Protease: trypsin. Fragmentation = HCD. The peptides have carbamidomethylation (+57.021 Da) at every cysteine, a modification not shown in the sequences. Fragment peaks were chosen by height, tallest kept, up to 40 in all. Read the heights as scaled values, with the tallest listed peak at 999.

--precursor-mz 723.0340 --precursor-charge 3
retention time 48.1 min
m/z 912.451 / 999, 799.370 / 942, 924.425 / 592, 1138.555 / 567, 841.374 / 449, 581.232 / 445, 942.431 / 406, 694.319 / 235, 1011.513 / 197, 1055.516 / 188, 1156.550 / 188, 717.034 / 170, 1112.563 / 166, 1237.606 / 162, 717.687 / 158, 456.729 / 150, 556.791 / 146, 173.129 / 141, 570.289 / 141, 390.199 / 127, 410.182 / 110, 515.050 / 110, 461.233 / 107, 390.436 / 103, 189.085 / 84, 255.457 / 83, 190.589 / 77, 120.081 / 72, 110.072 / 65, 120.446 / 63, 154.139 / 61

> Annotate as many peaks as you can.
y3 +NEK at 390.20; y4 +A at 461.23; y7 +SNH at 799.37; y8 +L at 912.45; y8^2 at 456.73; y9 +V at 1011.51; y10 +T at 1112.56; y10^2 at 556.79; b6 at 581.23; b7 +L at 694.32; b8 +F at 841.37; b9 +T at 942.43; b10 +L at 1055.52; b11 +T at 1156.55; b9-H2O at 924.43; b11-H2O at 1138.56; b12-H2O at 1237.61; p-H2O^3 at 717.03; H immonium at 110.07; F immonium at 120.08

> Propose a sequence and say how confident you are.
(-17.03)-QSSASHLFTLTVLSNHANEK (99%)